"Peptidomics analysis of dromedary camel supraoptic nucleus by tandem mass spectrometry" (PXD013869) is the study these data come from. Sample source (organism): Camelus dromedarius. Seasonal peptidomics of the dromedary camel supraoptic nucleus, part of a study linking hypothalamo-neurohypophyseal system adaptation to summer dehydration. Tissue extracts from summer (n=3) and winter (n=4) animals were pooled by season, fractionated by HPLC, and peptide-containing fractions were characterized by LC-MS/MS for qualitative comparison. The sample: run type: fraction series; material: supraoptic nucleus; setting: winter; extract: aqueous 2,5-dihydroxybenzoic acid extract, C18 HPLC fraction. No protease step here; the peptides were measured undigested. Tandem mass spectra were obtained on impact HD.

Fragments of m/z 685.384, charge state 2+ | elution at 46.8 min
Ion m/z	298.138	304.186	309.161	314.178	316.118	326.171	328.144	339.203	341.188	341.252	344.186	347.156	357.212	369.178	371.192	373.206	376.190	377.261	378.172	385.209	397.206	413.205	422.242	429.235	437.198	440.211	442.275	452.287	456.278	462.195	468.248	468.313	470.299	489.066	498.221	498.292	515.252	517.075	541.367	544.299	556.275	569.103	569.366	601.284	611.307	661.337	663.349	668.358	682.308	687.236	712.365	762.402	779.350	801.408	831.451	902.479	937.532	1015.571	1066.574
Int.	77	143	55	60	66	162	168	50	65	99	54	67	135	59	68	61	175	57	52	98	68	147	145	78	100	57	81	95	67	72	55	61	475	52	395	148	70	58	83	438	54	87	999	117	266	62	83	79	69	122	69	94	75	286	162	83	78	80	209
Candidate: VEKLVPEAAEITA
Confidence: 0.90
Modified residues: none; Elemental formula: C61H104N14O21; Calculated monoisotopic mass: 1368.7500 Da; Share of listed intensity explained: 42%; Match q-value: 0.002; Taxon: Camelus dromedarius
Peak identities:
- internal PEA, 298.138
- y3, 304.186
- internal VPE, 326.171
- b3-H2O, 339.203
- internal KLV, 341.252
- b3, 357.212
- internal PEAA, 369.178
- internal AAEI, 385.209
- internal VPEA, 397.206
- b4-H2O, 452.287
- b4, 470.299
- internal PEAAE, 498.221
- a5, 541.367
- b5, 569.366
- b9, 937.532
- b10, 1066.574